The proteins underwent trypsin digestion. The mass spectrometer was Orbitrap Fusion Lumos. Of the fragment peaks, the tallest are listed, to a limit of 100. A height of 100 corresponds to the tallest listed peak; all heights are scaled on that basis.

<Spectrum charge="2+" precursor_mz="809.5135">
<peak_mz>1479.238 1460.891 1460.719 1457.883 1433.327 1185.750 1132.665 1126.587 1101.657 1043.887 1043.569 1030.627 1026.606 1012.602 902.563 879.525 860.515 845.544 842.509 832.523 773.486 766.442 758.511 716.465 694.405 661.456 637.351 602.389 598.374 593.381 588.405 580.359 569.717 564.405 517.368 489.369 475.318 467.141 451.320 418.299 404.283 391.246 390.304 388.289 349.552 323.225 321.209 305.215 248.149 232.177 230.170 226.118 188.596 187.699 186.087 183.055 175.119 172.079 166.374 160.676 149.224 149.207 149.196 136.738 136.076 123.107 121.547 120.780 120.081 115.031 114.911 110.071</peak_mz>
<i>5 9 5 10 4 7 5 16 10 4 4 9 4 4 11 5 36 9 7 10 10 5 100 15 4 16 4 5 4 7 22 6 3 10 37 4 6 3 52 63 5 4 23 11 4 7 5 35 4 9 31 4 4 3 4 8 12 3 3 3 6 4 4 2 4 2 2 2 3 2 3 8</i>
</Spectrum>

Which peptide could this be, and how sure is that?
1. [TMTpro]-LVAQGSPPLK[TMTpro], 99%

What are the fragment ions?
y1 at 451.320, y2 at 564.405, y3 at 661.456, y4 at 758.511, y5 at 845.544, y6 at 902.563, y7 at 1030.627, y8 at 1101.657, b1 at 418.299, b2 at 517.368, b3 at 588.405, b4 at 716.465, b5 at 773.486, b6 at 860.515, b6-H2O at 842.509, a1 at 390.304, a2 at 489.369, a6 at 832.523, internal-QG at 186.087, intact tag at 305.215

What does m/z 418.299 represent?
For m/z 418.299, the assignment is b1: the first residue (L), charge 1+.